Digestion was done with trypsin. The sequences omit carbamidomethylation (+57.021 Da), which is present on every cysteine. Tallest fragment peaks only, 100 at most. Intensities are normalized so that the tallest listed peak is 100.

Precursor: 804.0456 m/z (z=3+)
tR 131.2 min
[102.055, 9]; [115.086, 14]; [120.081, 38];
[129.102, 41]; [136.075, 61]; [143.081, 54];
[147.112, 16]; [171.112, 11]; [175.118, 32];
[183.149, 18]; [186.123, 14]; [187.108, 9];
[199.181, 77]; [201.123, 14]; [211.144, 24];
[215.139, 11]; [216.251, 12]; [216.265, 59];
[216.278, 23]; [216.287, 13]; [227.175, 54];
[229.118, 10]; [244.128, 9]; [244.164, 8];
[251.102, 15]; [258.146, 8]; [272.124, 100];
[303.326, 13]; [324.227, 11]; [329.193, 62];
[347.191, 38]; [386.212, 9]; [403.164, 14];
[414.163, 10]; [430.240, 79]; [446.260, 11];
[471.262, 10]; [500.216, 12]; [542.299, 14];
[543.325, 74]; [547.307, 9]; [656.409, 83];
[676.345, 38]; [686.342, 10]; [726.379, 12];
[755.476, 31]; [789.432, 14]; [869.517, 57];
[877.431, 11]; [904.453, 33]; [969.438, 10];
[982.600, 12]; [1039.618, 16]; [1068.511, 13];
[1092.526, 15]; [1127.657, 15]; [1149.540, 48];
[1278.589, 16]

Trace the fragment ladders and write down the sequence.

For precursor m/z 804.0456 and charge 3+: neutral mass 2409.115 Da.

Beginning at water plus a proton (19.018), read the y ions from the C-terminus:
y1 147.112: +128.094 = K
y3 347.191: +200.079 = a mass that would fit A + E
y4 446.260: +99.069 = V
y5 547.307: +101.047 = T
y6 676.345: +129.038 = E
y7 789.432: +113.087 = L/I
y8 904.453: +115.021 = D
y10 1092.526: +188.073 = a mass that would fit G + M, or S + T
y11 1149.540: +57.014 = G
y12 1278.589: +129.049 = E
Last y ion to whole peptide (MH+): 1131.53 = an open gap

Beginning at a proton (1.007), read the b ions from the N-terminus:
b2 143.081: +142.074 = a mass that would fit A + A
b3 272.124: +129.043 = E
b4 403.164: +131.040 = M
b5 500.216: +97.052 = P
b7 726.379: +226.163 = a mass that would fit L/I + L/I

Joining the ladders at b 726.379 and y 1278.589: 406.16 = an open gap

Sequence with mass gaps: (142.074 Da)EMP(226.163 Da)(406.16 Da)EG(188.073 Da)DLETV(200.079 Da)K. Each L may be isoleucine.

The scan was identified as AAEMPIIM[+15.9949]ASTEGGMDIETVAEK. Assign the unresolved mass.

142.074 Da is AA, whose residues add up to 142.074.
226.163 Da is II, whose residues add up to 226.168.
406.16 Da is M[+15.9949]AST, whose residues add up to 406.152.
188.073 Da is GM, whose residues add up to 188.062.
200.079 Da is AE, whose residues add up to 200.080.
Total: 2409.111 Da calculated, 2409.115 Da from the precursor.

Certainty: very strong
Ion assignments:
102.055 → immonium E
115.086 → a2
129.102 → y1-H2O
143.081 → b2
147.112 → y1
244.128 → a3
258.146 → y2-H2O
272.124 → b3
324.227 → internal-PII
347.191 → y3
386.212 → y7-H2O++
403.164 → b4
446.260 → y4
471.262 → internal-PIIM[+15.9949]
500.216 → b5
542.299 → internal-PIIM[+15.9949]A
547.307 → y5
676.345 → y6
726.379 → b7
789.432 → y7
904.453 → y8
1092.526 → y10
1149.540 → y11
1278.589 → y12